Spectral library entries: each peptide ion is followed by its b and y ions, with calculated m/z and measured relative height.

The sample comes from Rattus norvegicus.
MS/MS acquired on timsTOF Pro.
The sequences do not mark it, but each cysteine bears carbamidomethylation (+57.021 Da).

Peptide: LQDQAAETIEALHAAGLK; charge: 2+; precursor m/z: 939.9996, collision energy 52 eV
242.150|71 = b(2),
317.218|67 = y(3),
357.177|42 = b(3),
388.255|53 = y(4),
459.293|56 = y(5),
485.235|35 = b(4),
556.273|47 = b(5),
596.352|50 = y(6),
627.310|65 = b(6),
709.436|36 = y(7),
756.352|76 = b(7),
780.473|56 = y(8),
909.515|100 = y(9),
1022.599|35 = y(10),
1123.647|42 = y(11),
1252.690|28 = y(12),
1323.727|31 = y(13),
1394.764|63 = y(14),
1637.849|22 = y(16)

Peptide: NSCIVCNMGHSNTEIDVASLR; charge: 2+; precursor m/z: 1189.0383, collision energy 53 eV
362.113|92 = b(3),
475.197|55 = b(4),
660.367|28 = y(6),
848.339|11 = b(7),
1003.542|12 = y(9),
1117.585|46 = y(10),
1204.617|100 = y(11)

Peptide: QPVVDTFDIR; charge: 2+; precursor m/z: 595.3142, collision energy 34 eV
288.203|91 = y(2),
403.230|35 = y(3),
550.298|18 = y(4),
640.330|49 = b(6),
651.346|63 = y(5),
766.373|100 = y(6),
865.441|48 = y(7),
964.510|32 = y(8)

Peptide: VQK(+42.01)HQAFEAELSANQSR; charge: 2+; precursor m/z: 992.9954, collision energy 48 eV
390.210|70 = y(3),
398.240|62 = b(3),
504.252|52 = y(4),
535.299|84 = b(4),
575.290|90 = y(5),
662.322|72 = y(6),
663.357|62 = b(5),
734.394|100 = b(6),
775.406|62 = y(7),
881.463|64 = b(7),
904.448|73 = y(8),
975.485|58 = y(9),
1010.505|64 = b(8),
1104.528|84 = y(10),
1210.585|14 = b(10),
1251.596|40 = y(11),
1322.634|17 = y(12),
1323.669|11 = b(11),
1450.692|57 = y(13)

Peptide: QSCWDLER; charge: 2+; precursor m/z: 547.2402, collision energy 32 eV
304.162|100 = y(2),
417.246|75 = y(3),
532.273|59 = y(4),
562.208|59 = b(4),
718.352|67 = y(5),
878.383|59 = y(6)

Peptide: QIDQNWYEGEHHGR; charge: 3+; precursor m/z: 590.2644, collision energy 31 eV
253.633|66 = y(4)^2,
346.665|100 = y(6)^2,
369.199|73 = y(3),
411.186|95 = y(7)^2,
492.718|85 = y(8)^2,
506.258|52 = y(4),
585.757|61 = y(9)^2,
599.278|33 = b(5),
635.301|67 = y(5),
642.779|71 = y(10)^2,
692.322|10 = y(6),
706.808|62 = y(11)^2,
764.322|73 = y(12)^2,
769.326|30 = b(12)^2,
785.358|41 = b(6),
797.837|54 = b(13)^2,
820.864|49 = y(13)^2,
821.365|42 = y(7),
984.428|36 = y(8)

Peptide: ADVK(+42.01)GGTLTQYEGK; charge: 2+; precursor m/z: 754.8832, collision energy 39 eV
333.177|57 = y(3),
456.245|39 = b(4),
496.240|67 = y(4),
513.267|27 = b(5),
570.288|24 = b(6),
624.299|46 = y(5),
671.336|12 = b(7),
725.346|58 = y(6),
784.420|6 = b(8),
838.430|29 = y(7),
885.468|27 = b(9),
939.478|39 = y(8),
996.500|12 = y(9),
1013.526|12 = b(10),
1053.521|100 = y(10),
1176.589|12 = b(11),
1223.627|61 = y(11)

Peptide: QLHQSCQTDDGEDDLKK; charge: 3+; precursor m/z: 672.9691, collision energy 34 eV
242.150|49 = b(2),
275.208|46 = y(2),
309.676|83 = y(5)^2,
377.669|62 = b(6)^2,
379.209|57 = b(3),
388.292|36 = y(3),
402.709|100 = y(7)^2,
441.698|78 = b(7)^2,
460.222|84 = y(8)^2,
492.222|74 = b(8)^2,
503.319|51 = y(4),
507.267|42 = b(4),
549.735|69 = b(9)^2,
568.259|61 = y(10)^2,
594.299|17 = b(5),
607.249|43 = b(10)^2,
618.346|31 = y(5),
632.289|58 = y(11)^2,
635.759|61 = b(11)^2,
700.281|60 = b(12)^2,
712.304|56 = y(12)^2,
747.388|26 = y(6),
754.330|43 = b(6),
755.820|69 = y(13)^2,
757.794|61 = b(13)^2,
804.410|76 = y(7),
819.849|49 = y(14)^2,
882.389|34 = b(7),
888.379|56 = y(15)^2,
919.437|48 = y(8),
983.436|36 = b(8),
1034.464|82 = y(9),
1135.511|53 = y(10),
1270.512|38 = b(11)

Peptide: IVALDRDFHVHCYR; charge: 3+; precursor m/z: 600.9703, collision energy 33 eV
318.140|19 = y(4)^2,
338.182|38 = y(2),
436.203|51 = y(6)^2,
498.213|58 = y(3),
509.737|75 = y(7)^2,
534.285|25 = b(9)^2,
635.272|100 = y(4),
645.301|20 = y(9)^2,
652.349|24 = b(11)^2,
702.815|17 = y(10)^2,
734.340|27 = y(5),
759.357|33 = y(11)^2,
783.436|10 = b(7),
794.875|72 = y(12)^2,
844.410|36 = y(13)^2,
930.504|30 = b(8),
1018.468|5 = y(7),
1067.563|4 = b(9),
1166.632|13 = b(10)

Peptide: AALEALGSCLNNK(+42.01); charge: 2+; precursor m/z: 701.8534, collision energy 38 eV
256.166|52 = b(3),
303.166|50 = y(2),
385.208|52 = b(4),
417.209|30 = y(3),
456.245|100 = b(5),
530.293|58 = y(4),
569.329|50 = b(6),
626.351|49 = b(7),
690.324|54 = y(5),
713.383|72 = b(8),
777.356|48 = y(6),
834.377|61 = y(7),
873.413|33 = b(9),
947.461|25 = y(8),
986.498|33 = b(10),
1018.499|41 = y(9),
1100.541|31 = b(11),
1147.541|41 = y(10)

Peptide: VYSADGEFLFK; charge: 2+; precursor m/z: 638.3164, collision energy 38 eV
263.139|11 = b(2),
407.265|45 = y(3),
536.235|78 = b(5),
554.334|68 = y(4),
740.398|84 = y(6),
855.425|82 = y(7),
926.462|41 = y(8),
1013.494|100 = y(9),
1176.557|76 = y(10)

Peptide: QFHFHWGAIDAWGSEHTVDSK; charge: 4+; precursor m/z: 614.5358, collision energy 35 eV
234.145|55 = y(2),
276.134|32 = b(2),
349.172|30 = y(3),
413.193|25 = b(3),
442.204|91 = b(6)^2,
448.240|51 = y(4),
470.714|54 = b(7)^2,
480.225|56 = y(9)^2,
506.233|53 = b(8)^2,
549.288|100 = y(5),
560.262|44 = b(4),
562.775|63 = b(9)^2,
573.265|71 = y(10)^2,
608.783|63 = y(11)^2,
620.288|48 = b(10)^2,
655.807|53 = b(11)^2,
666.297|35 = y(12)^2,
686.347|62 = y(6),
697.320|24 = b(5),
777.357|16 = b(13)^2,
786.868|42 = y(15)^2,
815.389|51 = y(7),
879.908|58 = y(16)^2,
883.400|44 = b(6),
885.395|34 = b(15)^2,
902.421|53 = y(8),
959.443|64 = y(9),
1011.458|31 = b(8),
1145.522|18 = y(10),
1216.559|24 = y(11),
1239.569|36 = b(10),
1310.607|17 = b(11),
1331.586|6 = y(12)

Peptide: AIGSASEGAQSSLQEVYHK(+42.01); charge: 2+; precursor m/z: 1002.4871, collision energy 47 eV
242.150|52 = b(3),
326.182|57 = y(2),
329.182|61 = b(4),
400.219|42 = b(5),
487.251|55 = b(6),
489.246|79 = y(3),
588.314|75 = y(4),
616.294|100 = b(7),
673.315|34 = b(8),
717.357|55 = y(5),
744.352|56 = b(9),
845.415|57 = y(6),
872.411|37 = b(10),
958.499|49 = y(7),
959.443|51 = b(11),
1045.531|71 = y(8),
1046.475|52 = b(12),
1132.563|23 = y(9),
1159.559|36 = b(13),
1260.622|76 = y(10),
1287.618|52 = b(14),
1331.659|35 = y(11),
1388.680|25 = y(12),
1416.660|9 = b(15),
1515.729|48 = b(16),
1517.723|43 = y(13)